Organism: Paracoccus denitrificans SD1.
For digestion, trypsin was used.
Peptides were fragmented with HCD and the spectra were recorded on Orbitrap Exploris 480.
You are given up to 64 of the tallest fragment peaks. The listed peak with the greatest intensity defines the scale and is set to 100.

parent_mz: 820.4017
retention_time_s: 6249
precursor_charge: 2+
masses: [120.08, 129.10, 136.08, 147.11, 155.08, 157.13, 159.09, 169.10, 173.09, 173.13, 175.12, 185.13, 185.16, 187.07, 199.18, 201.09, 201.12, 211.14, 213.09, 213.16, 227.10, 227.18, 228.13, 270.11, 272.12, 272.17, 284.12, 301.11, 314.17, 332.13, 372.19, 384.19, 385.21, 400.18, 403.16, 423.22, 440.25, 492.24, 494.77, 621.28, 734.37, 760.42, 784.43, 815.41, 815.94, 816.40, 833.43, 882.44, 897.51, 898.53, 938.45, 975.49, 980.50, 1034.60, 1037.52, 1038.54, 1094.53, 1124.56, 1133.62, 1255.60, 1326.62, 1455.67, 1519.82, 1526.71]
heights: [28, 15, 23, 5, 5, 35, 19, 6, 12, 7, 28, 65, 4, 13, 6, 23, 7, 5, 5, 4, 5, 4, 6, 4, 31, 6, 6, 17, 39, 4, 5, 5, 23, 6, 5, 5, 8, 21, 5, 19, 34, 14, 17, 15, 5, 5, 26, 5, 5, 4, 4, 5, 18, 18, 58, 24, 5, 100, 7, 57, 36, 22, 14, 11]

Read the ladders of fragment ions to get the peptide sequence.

Precursor record: m/z 820.4017 | charge 2+ | neutral mass 1638.789 Da.

y series | from C-terminus | start H2O + H+ (19.018):
y1 175.12: +156.10 = R
y3 492.24: +317.12 = tentatively M + W, order unknown
y4 621.28: +129.04 = E
y5 734.37: +113.09 = L/I
y6 833.43: +99.06 = V
y7 980.50: +147.07 = F
y8 1037.52: +57.02 = G
y9 1124.56: +87.04 = S
y10 1255.60: +131.04 = M
y11 1326.62: +71.02 = A
y12 1455.67: +129.05 = E
y13 1526.71: +71.04 = A
How far from the last y ion to MH+? 113.09 = L/I

b-ion ladder, read starting at the N-terminus, from a single proton (1.007):
b2 185.13: +184.12 = tentatively A + L/I, order unknown
b3 314.17: +129.04 = E
b4 385.21: +71.04 = A

Result: LAEAMSGFVLE<317.12>R, incomplete where a mass is shown. I and L are not distinguished.

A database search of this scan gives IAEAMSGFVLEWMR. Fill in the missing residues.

WM accounts for the 317.12 gap (calc. 317.120).
Peptide mass: 1638.790 Da (calculated).

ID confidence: 99%
Interpreted peaks:
y1	175.12
y3	492.24
y4	621.28
y5	734.37
y6	833.43
y7	980.50
y8	1037.52
y9	1124.56
y10	1255.60
y11	1326.62
y12	1455.67
y13	1526.71
b2	185.13
b3	314.17
b4	385.21
y6-NH3	816.40
a2	157.13
int(AE-CO)	173.09
int(VL-CO)	185.16
int(AE)	201.09
int(VL)	213.16
int(AEA)	272.12
int(EAM)	332.13
int(AEAM)	403.16
imm F	120.08
imm W	159.09